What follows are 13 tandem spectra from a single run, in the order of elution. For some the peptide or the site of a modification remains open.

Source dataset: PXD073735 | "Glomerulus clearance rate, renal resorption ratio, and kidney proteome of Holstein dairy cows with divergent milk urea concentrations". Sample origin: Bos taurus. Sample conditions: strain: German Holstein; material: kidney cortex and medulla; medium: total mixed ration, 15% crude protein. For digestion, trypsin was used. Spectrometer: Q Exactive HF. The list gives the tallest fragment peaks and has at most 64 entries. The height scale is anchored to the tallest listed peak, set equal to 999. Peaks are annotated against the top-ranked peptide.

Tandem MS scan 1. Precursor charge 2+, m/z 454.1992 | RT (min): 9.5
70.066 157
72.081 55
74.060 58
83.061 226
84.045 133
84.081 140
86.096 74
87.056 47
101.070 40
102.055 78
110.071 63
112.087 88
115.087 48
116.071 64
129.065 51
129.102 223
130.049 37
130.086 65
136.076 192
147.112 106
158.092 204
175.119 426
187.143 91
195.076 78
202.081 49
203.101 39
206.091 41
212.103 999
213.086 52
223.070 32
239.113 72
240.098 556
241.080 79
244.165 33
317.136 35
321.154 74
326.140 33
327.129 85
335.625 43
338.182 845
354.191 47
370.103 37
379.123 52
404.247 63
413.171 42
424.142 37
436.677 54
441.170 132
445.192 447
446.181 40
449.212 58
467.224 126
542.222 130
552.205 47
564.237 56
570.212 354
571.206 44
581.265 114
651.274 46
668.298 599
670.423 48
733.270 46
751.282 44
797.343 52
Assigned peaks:
m/z 175.119: y1 +R
m/z 338.182: y2 +Y
m/z 467.224: y3 +E
m/z 581.265: y4 +N
m/z 668.298: y5 +S
m/z 240.098: b2 +QE[Dehydrated]
m/z 327.129: b3 +S
m/z 441.170: b4 +N
m/z 570.212: b5 +E
m/z 733.270: b6 +Y
m/z 158.092: y1-NH3
m/z 321.154: y2-NH3
m/z 449.212: y3-H2O
m/z 564.237: y4-NH3
m/z 651.274: y5-NH3
m/z 326.140: y5-NH3 2+
m/z 223.070: b2-NH3
m/z 424.142: b4-NH3
m/z 552.205: b5-H2O
m/z 101.070: a1
m/z 212.103: a2
m/z 542.222: a5
m/z 445.192: precursor-H2O 2+
m/z 202.081: internal SN
m/z 84.045: immonium E-H2O
m/z 87.056: immonium N
m/z 102.055: immonium E
m/z 112.087: immonium R-NH3
m/z 136.076: immonium Y
Putative IDs:
1) QE[Dehydrated]SNEYR - 85%
Error: +0.8 ppm
Observed mass: 906.384 Da

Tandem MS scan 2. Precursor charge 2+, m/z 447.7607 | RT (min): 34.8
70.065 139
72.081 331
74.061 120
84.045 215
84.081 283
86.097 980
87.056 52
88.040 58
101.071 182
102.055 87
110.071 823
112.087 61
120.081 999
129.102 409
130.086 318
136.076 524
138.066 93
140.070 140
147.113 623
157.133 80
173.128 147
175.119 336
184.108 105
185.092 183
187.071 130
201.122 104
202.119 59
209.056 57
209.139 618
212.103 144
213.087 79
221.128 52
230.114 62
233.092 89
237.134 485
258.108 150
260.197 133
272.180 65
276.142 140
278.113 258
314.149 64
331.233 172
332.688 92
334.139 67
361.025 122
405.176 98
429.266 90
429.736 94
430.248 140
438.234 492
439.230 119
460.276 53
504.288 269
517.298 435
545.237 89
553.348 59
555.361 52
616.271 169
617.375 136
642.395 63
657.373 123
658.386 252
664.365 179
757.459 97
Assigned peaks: -
Putative IDs: not identified
Observed mass: 893.507 Da

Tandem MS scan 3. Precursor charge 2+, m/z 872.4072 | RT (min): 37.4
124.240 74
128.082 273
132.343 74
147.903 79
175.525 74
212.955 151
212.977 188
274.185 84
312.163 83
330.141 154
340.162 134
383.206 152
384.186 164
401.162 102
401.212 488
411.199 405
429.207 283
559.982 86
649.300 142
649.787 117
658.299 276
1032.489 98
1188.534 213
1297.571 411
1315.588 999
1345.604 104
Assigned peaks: -
Putative IDs: unidentified
Observed mass: 1742.800 Da

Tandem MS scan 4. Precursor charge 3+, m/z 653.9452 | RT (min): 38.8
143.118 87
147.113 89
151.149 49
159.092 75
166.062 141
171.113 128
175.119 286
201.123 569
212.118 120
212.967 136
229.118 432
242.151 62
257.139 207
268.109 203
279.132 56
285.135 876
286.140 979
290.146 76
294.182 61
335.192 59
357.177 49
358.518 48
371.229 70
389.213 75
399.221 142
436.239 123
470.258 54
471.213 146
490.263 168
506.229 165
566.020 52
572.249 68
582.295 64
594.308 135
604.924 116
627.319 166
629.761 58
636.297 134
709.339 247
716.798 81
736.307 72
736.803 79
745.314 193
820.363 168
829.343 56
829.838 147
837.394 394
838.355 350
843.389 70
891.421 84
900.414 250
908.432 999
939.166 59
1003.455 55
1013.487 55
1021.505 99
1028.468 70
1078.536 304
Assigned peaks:
m/z 175.119: y1 +R
m/z 290.146: y2 +D
m/z 389.213: y3 +V
m/z 490.263: y4 +T
m/z 627.319: y5 +H
m/z 843.389: y7 +SE
m/z 900.414: y8 +G
m/z 1028.468: y9 +Q
m/z 572.249: y10 2+ +D
m/z 629.761: y11 2+ +D
m/z 716.798: y13 2+ +SS
m/z 745.314: y14 2+ +G
m/z 838.355: y15 2+ +W
m/z 604.924: y16 3+ +H
m/z 285.135: b2 +FH
m/z 471.213: b3 +W
m/z 506.229: y9-NH3 2+
m/z 736.307: y14-H2O 2+
m/z 736.803: y14-NH3 2+
m/z 829.343: y15-H2O 2+
m/z 829.838: y15-NH3 2+
m/z 257.139: a2
m/z 159.092: immonium W
Putative IDs:
1) FHWGSSDDQGSEHTVDR - 99%
Error: -0.3 ppm
Observed mass: 1958.814 Da

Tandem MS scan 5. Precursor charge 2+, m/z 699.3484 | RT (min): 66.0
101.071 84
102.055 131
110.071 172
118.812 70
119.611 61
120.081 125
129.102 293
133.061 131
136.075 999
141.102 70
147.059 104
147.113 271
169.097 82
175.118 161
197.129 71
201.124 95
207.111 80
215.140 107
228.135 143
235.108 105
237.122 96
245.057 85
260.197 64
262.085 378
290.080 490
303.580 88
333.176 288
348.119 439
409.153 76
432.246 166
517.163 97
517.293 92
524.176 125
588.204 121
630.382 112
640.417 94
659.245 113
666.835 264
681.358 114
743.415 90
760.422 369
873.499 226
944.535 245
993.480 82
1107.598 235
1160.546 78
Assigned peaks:
m/z 147.113: y1 +K
m/z 333.176: y3 +GE
m/z 432.246: y4 +V
m/z 760.422: y7 +SQL
m/z 873.499: y8 +L
m/z 944.535: y9 +A
m/z 1107.598: y10 +Y
m/z 290.080: b2 +DC[Propionamide]
m/z 524.176: b4 +YA
m/z 129.102: y1-H2O
m/z 262.085: a2
m/z 201.124: internal LS
m/z 207.111: internal YA-CO
m/z 235.108: internal YA
m/z 409.153: internal C[Propionamide]YA
m/z 101.071: immonium Q
m/z 102.055: immonium E
m/z 136.075: immonium Y
Putative IDs:
1) DC[Propionamide]YALSQLVGEK selected as M+1 - 99%
Observed mass: 1396.682 Da (M+1 peak)

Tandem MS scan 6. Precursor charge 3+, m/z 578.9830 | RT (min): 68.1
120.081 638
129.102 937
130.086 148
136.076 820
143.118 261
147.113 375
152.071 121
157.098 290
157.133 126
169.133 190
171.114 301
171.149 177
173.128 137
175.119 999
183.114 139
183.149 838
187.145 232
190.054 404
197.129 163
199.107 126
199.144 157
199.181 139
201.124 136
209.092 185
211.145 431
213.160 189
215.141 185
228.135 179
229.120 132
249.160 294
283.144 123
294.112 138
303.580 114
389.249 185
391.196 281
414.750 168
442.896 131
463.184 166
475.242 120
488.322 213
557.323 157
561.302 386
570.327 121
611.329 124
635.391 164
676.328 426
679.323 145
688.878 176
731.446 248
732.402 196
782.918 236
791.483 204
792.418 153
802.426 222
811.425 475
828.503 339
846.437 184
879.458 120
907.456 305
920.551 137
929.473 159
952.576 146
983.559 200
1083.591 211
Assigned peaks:
m/z 175.119: y1 +R
m/z 389.249: y3 +IT
m/z 488.322: y4 +V
m/z 731.446: y7 +GSV
m/z 828.503: y8 +P
m/z 414.750: y8 2+
m/z 688.878: y14 2+
m/z 732.402: y15 2+ +S
m/z 782.918: y16 2+ +T
m/z 811.425: y17 2+ +G
m/z 171.114: b2 +IG
m/z 907.456: b10
m/z 802.426: y17-H2O 2+
m/z 143.118: a2
m/z 879.458: a10
m/z 228.135: internal GGI
Putative IDs:
1) IGTSGGIGLEPGSVVITR with a sodium ion in place of a proton (+21.982 Da); the site is not settled - 90%
Observed mass: 1733.927 Da

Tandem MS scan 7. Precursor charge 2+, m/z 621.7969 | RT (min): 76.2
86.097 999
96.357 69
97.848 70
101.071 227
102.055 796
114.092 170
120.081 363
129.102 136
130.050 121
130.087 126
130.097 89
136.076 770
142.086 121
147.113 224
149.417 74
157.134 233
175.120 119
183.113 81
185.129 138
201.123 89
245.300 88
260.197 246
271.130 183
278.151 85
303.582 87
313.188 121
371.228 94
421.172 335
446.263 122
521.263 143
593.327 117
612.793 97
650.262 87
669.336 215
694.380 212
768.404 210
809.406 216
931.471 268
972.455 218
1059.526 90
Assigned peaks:
m/z 147.113: y1 +K
m/z 260.197: y2 +L
m/z 446.263: y4 +GE
m/z 593.327: y5 +F
m/z 694.380: y6 +T
m/z 809.406: y7 +D
m/z 972.455: y8 +Y
m/z 142.086: b1 +[Formyl]-I
m/z 271.130: b2 +E
m/z 650.262: b5 +YDT
m/z 129.102: y1-H2O
m/z 130.087: y1-NH3
m/z 371.228: y3-H2O
m/z 114.092: a1
m/z 612.793: precursor-H2O 2+
m/z 421.172: internal DTFG
m/z 86.097: immonium L/I
m/z 102.055: immonium E
m/z 120.081: immonium F
m/z 136.076: immonium Y
Putative IDs:
1) [Formyl]-IEYDTFGELK - 85%
Error: -1.9 ppm
Observed mass: 1241.579 Da

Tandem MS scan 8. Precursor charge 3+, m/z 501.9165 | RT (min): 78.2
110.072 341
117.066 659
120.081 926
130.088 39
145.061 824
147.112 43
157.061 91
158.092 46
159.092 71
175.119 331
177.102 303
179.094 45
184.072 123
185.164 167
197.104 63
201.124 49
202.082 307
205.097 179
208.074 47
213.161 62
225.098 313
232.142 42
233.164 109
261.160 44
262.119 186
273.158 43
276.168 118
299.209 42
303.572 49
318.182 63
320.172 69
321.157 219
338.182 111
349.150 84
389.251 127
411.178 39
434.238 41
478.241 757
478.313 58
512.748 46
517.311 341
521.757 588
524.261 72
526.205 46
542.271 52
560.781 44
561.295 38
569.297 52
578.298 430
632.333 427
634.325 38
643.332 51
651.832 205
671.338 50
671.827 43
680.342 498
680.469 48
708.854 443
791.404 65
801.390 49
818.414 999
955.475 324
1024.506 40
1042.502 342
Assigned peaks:
m/z 175.119: y1 +R
m/z 276.168: y2 +T
m/z 389.251: y3 +L
m/z 517.311: y4 +Q
m/z 632.333: y5 +D
m/z 818.414: y6 +W
m/z 955.475: y7 +H
m/z 478.241: y7 2+
m/z 1042.502: y8 +S
m/z 521.757: y8 2+
m/z 578.298: y9 2+ +L
m/z 651.832: y10 2+ +F
m/z 680.342: y11 2+ +G
m/z 708.854: y12 2+ +G
m/z 145.061: b2 +SG
m/z 202.082: b3 +G
m/z 349.150: b4 +F
m/z 158.092: y1-NH3
m/z 801.390: y6-NH3
m/z 512.748: y8-H2O 2+
m/z 569.297: y9-H2O 2+
m/z 671.338: y11-H2O 2+
m/z 671.827: y11-NH3 2+
m/z 184.072: b3-H2O
m/z 117.066: a2
m/z 321.157: a4
m/z 177.102: internal GF-CO
m/z 197.104: internal SH-CO
m/z 201.124: internal LS
m/z 205.097: internal GF
m/z 225.098: internal SH
m/z 233.164: internal FL-CO
m/z 261.160: internal FL
m/z 262.119: internal GGF
m/z 318.182: internal GFL
m/z 320.172: internal LSH-H2O
m/z 338.182: internal LSH
m/z 411.178: internal SHW
m/z 524.261: internal LSHW
m/z 526.205: internal SHWD
m/z 110.072: immonium H
m/z 120.081: immonium F
m/z 159.092: immonium W
Putative IDs:
1) SGGFLSHWDQLTR - 99%
Error: +0.7 ppm
Observed mass: 1502.728 Da

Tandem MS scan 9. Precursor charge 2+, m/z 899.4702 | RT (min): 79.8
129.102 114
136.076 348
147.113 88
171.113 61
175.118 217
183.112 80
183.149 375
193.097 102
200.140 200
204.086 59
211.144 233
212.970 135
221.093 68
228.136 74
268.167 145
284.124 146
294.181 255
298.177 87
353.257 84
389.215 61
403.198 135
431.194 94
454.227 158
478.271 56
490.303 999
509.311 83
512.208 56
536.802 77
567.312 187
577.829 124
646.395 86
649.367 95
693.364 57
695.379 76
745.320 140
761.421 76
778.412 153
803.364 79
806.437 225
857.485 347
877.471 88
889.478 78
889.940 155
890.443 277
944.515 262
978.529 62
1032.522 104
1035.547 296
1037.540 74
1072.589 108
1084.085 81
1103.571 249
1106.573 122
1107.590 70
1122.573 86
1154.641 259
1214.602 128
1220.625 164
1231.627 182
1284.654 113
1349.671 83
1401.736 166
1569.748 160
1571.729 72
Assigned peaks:
m/z 147.113: y1 +K
m/z 294.181: y2 +F
m/z 490.303: y4 +PV
m/z 646.395: y6 +GV
m/z 761.421: y7 +D
m/z 889.478: y8 +Q
m/z 1032.522: y9 +E[Methyl]
m/z 1103.571: y10 +A
m/z 1231.627: y11 +Q
m/z 1401.736: y13 +GL
m/z 806.437: y15 2+ +PL
m/z 284.124: b3 +ADP
m/z 454.227: b5 +LG
m/z 567.312: b6 +L
m/z 695.379: b7 +Q
m/z 1037.540: b10 +AE[Methyl]Q
m/z 129.102: y1-H2O
m/z 1214.602: y11-NH3
m/z 268.167: internal PLG
m/z 509.311: internal PLGLQ
Putative IDs:
1) ADPLGLQAE[Methyl]QDGVPVFK - 90%
Error: -2.8 ppm
Observed mass: 1796.926 Da

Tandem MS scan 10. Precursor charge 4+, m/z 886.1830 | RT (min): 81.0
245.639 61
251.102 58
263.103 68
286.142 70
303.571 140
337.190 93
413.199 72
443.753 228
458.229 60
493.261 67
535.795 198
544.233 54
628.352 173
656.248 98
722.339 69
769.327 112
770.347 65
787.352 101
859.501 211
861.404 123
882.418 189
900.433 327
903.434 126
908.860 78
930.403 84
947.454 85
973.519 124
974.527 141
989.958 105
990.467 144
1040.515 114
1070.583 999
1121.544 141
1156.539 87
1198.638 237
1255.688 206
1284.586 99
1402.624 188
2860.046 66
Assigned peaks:
m/z 443.753: y8 2+
m/z 973.519: y9 +S
m/z 1070.583: y10 +P
m/z 535.795: y10 2+
m/z 1198.638: y12 +GA
m/z 787.352: b8
m/z 900.433: b9 +L
m/z 656.248: b7-H2O
m/z 769.327: b8-H2O
m/z 882.418: b9-H2O
m/z 286.142: internal LGD
m/z 974.527: y9 isotope
Putative IDs:
1) EGSLGDDLLPLGSAESEQQEGASAGAPSPTLELASR selected as M+2 - 60%
Observed mass: 3540.703 Da (M+2 peak)

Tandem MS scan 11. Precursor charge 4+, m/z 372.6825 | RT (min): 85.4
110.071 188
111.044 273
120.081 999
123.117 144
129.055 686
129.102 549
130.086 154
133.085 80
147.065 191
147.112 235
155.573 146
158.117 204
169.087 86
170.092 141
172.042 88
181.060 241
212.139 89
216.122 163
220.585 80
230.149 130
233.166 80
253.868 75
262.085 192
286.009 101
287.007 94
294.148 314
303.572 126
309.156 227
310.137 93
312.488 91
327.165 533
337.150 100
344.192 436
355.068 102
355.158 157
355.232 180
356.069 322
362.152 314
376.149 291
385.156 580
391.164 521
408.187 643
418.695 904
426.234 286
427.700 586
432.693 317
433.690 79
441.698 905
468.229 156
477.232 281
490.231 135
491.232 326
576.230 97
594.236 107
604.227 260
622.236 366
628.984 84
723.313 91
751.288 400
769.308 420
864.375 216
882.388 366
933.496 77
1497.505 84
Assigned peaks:
m/z 147.112: y1 +K
m/z 294.148: y2 +M[Oxidation]
m/z 408.187: y3 +N
m/z 622.236: b4
m/z 769.308: b5 +F
m/z 385.156: b5 2+
m/z 882.388: b6 +L
m/z 441.698: b6 2+
m/z 491.232: b7 2+ +V
m/z 129.102: y1-H2O
m/z 130.086: y1-NH3
m/z 230.149: y2-CH4SO
m/z 344.192: y3-CH4SO
m/z 391.164: y3-NH3
m/z 490.231: y4-NH3
m/z 604.227: b4-H2O
m/z 751.288: b5-H2O
m/z 376.149: b5-H2O 2+
m/z 864.375: b6-H2O
m/z 432.693: b6-H2O 2+
m/z 262.085: internal NM[Oxidation]
m/z 110.071: immonium H
m/z 120.081: immonium F
Putative IDs:
1) EW[Dioxidation]HHFLVVNM[Oxidation]K - 85%
Error: -1.2 ppm
Observed mass: 1486.701 Da

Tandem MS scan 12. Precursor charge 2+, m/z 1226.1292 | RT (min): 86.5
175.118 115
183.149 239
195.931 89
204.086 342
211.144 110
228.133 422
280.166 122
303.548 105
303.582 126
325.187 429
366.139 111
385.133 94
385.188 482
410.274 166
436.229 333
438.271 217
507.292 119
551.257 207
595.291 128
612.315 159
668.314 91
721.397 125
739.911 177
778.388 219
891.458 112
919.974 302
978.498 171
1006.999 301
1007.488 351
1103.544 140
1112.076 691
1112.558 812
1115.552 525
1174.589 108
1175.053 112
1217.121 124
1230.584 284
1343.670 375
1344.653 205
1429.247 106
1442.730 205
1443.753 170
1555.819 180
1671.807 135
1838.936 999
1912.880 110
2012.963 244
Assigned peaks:
m/z 175.118: y1 +R
m/z 436.229: y3 +FN
m/z 551.257: y4 +D
m/z 778.388: y6 +QV
m/z 891.458: y7 +I
m/z 978.498: y8 +S
m/z 1115.552: y9 +H
m/z 1230.584: y10 +D
m/z 1343.670: y11 +I
m/z 1442.730: y12 +V
m/z 1555.819: y13 +L
m/z 1838.936: y16 +PAD
m/z 919.974: y16 2+
m/z 2012.963: y17 +C[Propionamide]
m/z 1006.999: y17 2+
m/z 1112.076: y19 2+ +PI
m/z 228.133: b2 +IN
m/z 325.187: b3 +P
m/z 438.271: b4 +I
m/z 612.315: b5 +C[Propionamide]
m/z 1103.544: y19-NH3 2+
m/z 595.291: b5-NH3
m/z 410.274: a4
m/z 1217.121: precursor-NH3 2+
m/z 183.149: internal PI-CO
m/z 211.144: internal PI
m/z 385.188: internal PIC[Propionamide]
Putative IDs:
1) INPIC[Propionamide]PADLVIDHSIQVDFNR selected as M+1 - 99%
Observed mass: 2450.244 Da (M+1 peak)

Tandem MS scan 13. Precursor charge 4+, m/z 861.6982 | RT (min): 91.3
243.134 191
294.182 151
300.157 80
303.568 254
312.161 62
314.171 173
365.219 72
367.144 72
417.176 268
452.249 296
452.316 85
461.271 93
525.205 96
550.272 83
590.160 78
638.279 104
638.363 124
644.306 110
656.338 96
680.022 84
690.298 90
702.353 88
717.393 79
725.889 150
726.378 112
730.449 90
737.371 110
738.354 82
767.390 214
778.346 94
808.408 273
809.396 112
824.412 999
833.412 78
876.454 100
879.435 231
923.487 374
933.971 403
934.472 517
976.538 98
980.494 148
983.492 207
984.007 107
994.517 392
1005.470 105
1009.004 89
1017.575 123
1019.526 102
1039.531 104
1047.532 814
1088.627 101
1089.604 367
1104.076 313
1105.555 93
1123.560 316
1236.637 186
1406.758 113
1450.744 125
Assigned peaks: -
Putative IDs: not identified
Observed mass: 3442.764 Da